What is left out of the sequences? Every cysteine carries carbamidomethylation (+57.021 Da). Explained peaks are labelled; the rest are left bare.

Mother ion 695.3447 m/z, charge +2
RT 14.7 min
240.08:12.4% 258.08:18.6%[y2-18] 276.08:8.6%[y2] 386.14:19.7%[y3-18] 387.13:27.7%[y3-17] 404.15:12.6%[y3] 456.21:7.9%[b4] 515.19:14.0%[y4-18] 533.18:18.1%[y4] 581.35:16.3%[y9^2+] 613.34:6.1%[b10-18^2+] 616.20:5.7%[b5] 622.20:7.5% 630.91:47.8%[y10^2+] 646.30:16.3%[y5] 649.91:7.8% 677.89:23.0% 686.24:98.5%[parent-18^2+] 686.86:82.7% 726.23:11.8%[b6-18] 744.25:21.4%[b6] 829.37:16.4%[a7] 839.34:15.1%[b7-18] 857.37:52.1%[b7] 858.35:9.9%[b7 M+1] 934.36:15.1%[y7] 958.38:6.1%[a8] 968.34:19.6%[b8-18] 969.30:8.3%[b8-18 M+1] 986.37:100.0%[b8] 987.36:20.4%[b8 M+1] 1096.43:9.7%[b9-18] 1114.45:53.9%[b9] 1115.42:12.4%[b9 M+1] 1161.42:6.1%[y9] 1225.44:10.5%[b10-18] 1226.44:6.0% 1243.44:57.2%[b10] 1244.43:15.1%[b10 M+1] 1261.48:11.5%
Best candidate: EVARCQLEQEK
Posterior probability: 99%
Modifications: only the fixed ones; Chemical formula: C56H96N18O21S; Calculated monoisotopic mass: 1388.6718 Da; Error: +2.2 ppm; Backbone bonds with an ion: 9 of 10; Order not shown by the fragments: A3-R4

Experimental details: Experimental condition: run type: standard; material: synthetic tryptic peptide pool. Instrument used: Orbitrap Fusion ETD. Fragmentation used: CID. Fragments were measured at unit resolution, so match them within 0.5 m/z. The sample consists of synthetic peptides.